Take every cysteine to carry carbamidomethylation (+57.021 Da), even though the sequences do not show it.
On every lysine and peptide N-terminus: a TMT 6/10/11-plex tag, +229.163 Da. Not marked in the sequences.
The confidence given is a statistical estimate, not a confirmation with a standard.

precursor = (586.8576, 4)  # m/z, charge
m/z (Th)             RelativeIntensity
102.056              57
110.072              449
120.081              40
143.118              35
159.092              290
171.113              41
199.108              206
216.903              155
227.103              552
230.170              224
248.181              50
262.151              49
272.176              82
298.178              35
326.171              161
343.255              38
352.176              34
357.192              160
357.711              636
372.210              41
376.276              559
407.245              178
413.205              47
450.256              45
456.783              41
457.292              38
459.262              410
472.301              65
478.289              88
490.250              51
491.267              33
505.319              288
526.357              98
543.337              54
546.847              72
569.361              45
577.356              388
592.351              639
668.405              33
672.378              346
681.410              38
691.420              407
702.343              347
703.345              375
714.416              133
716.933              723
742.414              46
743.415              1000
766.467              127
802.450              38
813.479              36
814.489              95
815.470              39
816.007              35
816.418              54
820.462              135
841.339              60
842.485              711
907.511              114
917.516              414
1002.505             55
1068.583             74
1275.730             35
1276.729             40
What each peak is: 102.056 [immonium E], 110.072 [immonium H], 120.081 [immonium F], 230.170 [whole tag], 357.711 [b4^2], 376.276 [y1], 407.245 [b5^2], 456.783 [b6^2], 478.289 [b2], 526.357 [internal-PAK], 577.356 [b3], 668.405 [y8^2], 681.410 [y4], 714.416 [b4], 716.933 [y9^2], 766.467 [y10^2], 813.479 [b5], 816.007 [y11^2], 907.511 [y6]
Match: TFVHVVPAKPEGTFK [near certain]
Mods: only the fixed ones | Molecular formula: C103[13C]12H181N22[15N]3O26 | Monoisotopic mass: 2343.3923 Da | Precursor mass error: +3.8 ppm | Bonds covered: 9 of 14 | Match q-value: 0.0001 | Taxon: Rattus norvegicus | Observed mass: 2343.401 Da
Probably mixed in: LEAEAVPEVSEK, charge 3, m/z 587.00; its peaks: 472.301 [b2], 505.319 [y2], 543.337 [b3], 592.351 [y3], 672.378 [b4], 691.420 [y4], 743.415 [b5], 820.462 [y5], 842.485 [b6], 917.516 [y6], 1068.583 [b8]

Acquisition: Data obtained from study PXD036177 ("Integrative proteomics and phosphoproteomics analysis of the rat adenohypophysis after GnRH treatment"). The sample derives from Rattus norvegicus. Sample conditions: material: adenohypophysis; multiplexed conditions: negative control and GnRH (gonadorelin) treated. Protein digestion was performed with trypsin. The peptide ions were fragmented by HCD; the mass spectrometer was Q Exactive HF.